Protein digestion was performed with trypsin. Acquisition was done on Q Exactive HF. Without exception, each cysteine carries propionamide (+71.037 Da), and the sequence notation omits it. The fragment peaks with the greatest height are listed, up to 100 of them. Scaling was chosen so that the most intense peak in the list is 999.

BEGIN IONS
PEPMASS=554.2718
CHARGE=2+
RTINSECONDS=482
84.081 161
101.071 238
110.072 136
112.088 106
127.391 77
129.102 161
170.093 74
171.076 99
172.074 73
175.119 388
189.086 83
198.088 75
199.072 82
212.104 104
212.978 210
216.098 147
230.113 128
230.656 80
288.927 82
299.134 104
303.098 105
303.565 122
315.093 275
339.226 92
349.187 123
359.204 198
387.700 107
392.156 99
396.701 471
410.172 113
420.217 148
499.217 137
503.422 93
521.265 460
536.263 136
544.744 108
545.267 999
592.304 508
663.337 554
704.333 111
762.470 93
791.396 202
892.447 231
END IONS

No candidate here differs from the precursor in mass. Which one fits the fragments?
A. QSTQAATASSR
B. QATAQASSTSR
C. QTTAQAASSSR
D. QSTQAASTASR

Answer A: QSTQAATASSR. The number of matched b and y ions is 9 for A, 1 for B, 3 for C and 7 for D.

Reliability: 99%
What each peak is: 175.119 (y1 +R), 349.187 (y3 +SS), 420.217 (y4 +A), 521.265 (y5 +T), 592.304 (y6 +A), 663.337 (y7 +A), 791.396 (y8 +Q), 892.447 (y9 +T), 216.098 (b2 +QS), 198.088 (b2-H2O), 199.072 (b2-NH3), 299.134 (b3-H2O), 499.217 (b5-NH3), 101.071 (a1), 545.267 (p-H2O(2+)), 171.076 (internal-ST-H2O), 189.086 (internal-ST), 212.104 (internal-TQ-H2O), 230.113 (internal-TQ), 112.088 (immonium R-NH3)